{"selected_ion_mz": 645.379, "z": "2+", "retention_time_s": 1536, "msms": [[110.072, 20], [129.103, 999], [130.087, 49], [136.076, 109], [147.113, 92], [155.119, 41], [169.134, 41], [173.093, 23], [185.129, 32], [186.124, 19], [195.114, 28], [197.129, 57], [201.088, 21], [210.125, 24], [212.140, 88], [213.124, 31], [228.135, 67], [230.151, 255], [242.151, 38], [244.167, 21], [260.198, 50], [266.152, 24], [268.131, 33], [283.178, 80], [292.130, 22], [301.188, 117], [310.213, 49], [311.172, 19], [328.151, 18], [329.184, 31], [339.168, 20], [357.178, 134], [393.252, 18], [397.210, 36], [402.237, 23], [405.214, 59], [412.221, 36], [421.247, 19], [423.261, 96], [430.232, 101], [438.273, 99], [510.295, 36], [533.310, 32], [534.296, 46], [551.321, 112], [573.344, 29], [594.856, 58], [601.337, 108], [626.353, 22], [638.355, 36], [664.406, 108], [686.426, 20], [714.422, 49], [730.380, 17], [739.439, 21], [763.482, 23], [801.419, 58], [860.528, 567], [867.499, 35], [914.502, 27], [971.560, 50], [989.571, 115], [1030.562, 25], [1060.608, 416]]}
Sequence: TKAEPVIQYLK (99%)
Backbone bonds with an ion: 9 of 10
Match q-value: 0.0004
Observed mass: 1288.743 Da
Residues the ladder does not order: P5-V6
Peaks accounted for: 129.103: y1-H2O+ | 860.528: y7+ | 1060.608: y9+ | 230.151: b2+ | 301.188: b3+ | 989.571: y8+ | 551.321: y4+ | 136.076: Y immonium | 601.337: int(PVIQY) | 664.406: y5+ | 430.232: b4+ | 438.273: int(PVIQ) | 423.261: y3+ | 147.113: y1+ | 212.140: b2-H2O+ | 283.178: b3-H2O+ | 405.214: int(IQY) | 594.856: y10++ | 197.129: int(PV) | 971.560: y8-H2O+ | 260.198: y2+ | 714.422: int(PVIQYL) | 130.087: y1-NH3+ | 310.213: int(PVI) | 534.296: y4-NH3+ | 169.134: int(PV-CO) | 242.151: int(IQ) | 397.210: int(AEPV) | 412.221: b4-H2O+ | 867.499: b8+ | 533.310: y4-H2O+ | 213.124: b2-NH3+ | 329.184: int(KAE) | 1030.562: b9+ | 173.093: int(AE-CO) | 402.237: a4+ | 626.353: b6+ | 292.130: int(QY) | 739.439: b7+ | 201.088: int(AE) | 311.172: int(KAE-H2O)

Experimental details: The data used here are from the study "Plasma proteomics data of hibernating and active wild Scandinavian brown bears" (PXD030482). The sample was sourced from Ursus arctos arctos. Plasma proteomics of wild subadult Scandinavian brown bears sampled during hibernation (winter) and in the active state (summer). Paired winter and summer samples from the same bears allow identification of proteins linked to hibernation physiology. Peptides were produced with trypsin as the protease. The peptide ions were fragmented by HCD; the mass spectrometer was Q Exactive HF.